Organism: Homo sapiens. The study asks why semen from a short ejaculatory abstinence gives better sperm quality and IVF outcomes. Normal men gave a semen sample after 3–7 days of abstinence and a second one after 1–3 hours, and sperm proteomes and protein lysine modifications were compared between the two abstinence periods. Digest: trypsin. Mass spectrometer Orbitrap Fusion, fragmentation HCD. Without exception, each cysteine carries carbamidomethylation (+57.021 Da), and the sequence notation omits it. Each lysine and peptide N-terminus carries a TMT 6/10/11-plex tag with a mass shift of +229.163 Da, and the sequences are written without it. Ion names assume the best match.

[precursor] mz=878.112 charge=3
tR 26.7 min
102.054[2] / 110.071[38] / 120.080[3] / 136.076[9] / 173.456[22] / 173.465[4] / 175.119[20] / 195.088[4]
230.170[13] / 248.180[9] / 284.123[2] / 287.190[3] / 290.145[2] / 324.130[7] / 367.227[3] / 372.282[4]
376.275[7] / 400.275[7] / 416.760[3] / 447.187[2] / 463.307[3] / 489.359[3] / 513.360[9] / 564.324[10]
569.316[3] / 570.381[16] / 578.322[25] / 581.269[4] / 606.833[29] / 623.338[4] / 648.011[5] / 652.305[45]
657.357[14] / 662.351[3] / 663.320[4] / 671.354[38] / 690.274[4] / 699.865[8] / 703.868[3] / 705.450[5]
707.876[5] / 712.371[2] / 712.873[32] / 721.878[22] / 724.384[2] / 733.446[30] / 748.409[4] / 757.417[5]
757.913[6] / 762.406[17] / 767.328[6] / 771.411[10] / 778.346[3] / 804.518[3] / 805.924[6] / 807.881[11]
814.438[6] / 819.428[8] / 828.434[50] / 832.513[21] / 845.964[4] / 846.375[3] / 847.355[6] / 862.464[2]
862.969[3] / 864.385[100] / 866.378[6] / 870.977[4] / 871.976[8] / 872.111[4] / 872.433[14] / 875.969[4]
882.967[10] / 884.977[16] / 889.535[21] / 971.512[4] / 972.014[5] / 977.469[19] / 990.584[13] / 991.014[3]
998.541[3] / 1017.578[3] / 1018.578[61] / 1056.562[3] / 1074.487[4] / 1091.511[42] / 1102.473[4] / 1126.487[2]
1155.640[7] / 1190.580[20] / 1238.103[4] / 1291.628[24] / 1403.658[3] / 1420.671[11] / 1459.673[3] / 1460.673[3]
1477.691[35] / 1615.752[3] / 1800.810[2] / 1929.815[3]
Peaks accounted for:
- 175.119: y1 +R
- 290.145: y2 +D
- 581.269: y4 +YQ
- 652.305: y5 +A
- 767.328: y6 +D
- 864.385: y7 +P
- 977.469: y8 +I
- 1091.511: y9 +N
- 1190.580: y10 +V
- 1291.628: y11 +T
- 1420.671: y12 +E
- 1477.691: y13 +G
- 807.881: y14^2+ +H
- 1800.810: y16 +GE
- 287.190: b1 +G
- 400.275: b2 +I
- 513.360: b3 +I
- 570.381: b4 +G
- 733.446: b5 +Y
- 832.513: b6 +V
- 889.535: b7 +G
- 1018.578: b8 +E
- 1155.640: b9 +H
- 578.322: b9^2+
- 606.833: b10^2+ +G
- 671.354: b11^2+ +E
- 721.878: b12^2+ +T
- 771.411: b13^2+ +V
- 828.434: b14^2+ +N
- 884.977: b15^2+ +I
- 991.014: b17^2+ +PD
- 846.375: y7-H2O
- 847.355: y7-NH3
- 1074.487: y9-NH3
- 1459.673: y13-H2O
- 1460.673: y13-NH3
- 569.316: b9-H2O^2+
- 662.351: b11-H2O^2+
- 712.873: b12-H2O^2+
- 762.406: b13-H2O^2+
- 819.428: b14-H2O^2+
- 875.969: b15-H2O^2+
- 372.282: a2
- 705.450: a5
- 804.518: a6
- 990.584: a8
- 872.111: p-H2O^3+
- 872.433: p-NH3^3+
- 195.088: internal HG
- 284.123: internal PDA
- 324.130: internal GEH
- 447.187: internal PDAY
- 690.274: internal PDAYQD
- 102.054: immonium E
- 110.071: immonium H
- 136.076: immonium Y
- 230.170: intact tag
Candidate sequences:
- GIIGYVGEHGETVNIPDAYQDR (prob. 0.99)
Modified residues: only the fixed ones | Molecular formula: C113[13C]4H179N30[15N]O38 | Source protein: Dual 3',5'-cyclic-AMP and -GMP phosphodiesterase 11A (PDE11A, Q9HCR9) | Residues: 285-306 | Protein's organism: Homo sapiens | Observed mass: 2631.314 Da | Residues whose order the peaks leave open: Y19-Q20